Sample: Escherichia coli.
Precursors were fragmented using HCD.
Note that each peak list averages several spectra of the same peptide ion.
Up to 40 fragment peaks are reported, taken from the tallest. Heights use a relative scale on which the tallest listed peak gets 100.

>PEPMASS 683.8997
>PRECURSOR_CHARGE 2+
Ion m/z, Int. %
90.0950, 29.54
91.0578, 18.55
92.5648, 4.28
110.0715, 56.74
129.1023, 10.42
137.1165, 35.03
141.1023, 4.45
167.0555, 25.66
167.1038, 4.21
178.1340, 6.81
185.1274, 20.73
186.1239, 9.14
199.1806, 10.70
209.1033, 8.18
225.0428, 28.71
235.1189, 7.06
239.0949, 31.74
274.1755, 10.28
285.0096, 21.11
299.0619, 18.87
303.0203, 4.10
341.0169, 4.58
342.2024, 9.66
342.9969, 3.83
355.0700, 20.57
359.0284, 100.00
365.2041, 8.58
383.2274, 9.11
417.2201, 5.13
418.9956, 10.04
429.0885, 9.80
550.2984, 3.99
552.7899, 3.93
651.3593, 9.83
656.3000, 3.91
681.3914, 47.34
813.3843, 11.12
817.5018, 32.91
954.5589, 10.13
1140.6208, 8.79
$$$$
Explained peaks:
y1 +R(+10): 185.13
y3 +PT: 383.23
y6 +GQL: 681.39
y7 +K(+8): 817.50
y8 +H: 954.56
y10 +DA: 1140.62
b3 +LLD: 342.20
b5 +AH: 550.30
a2: 199.18
imm. H: 110.07
Top candidate: LLDAHK(+8)GQLPTR(+10) (high, 99%)
Modifications: a heavy SILAC label on K6 and a heavy SILAC label on R12
Formula: C47[13C]12H101N13[15N]6O17
Intensity explained: 31%
Protein: Aconitate hydratase B (acnB, P36683)
Position in protein: 723-734
Taxon: Escherichia coli
Order not shown by the fragments: G7-L9, P10-T11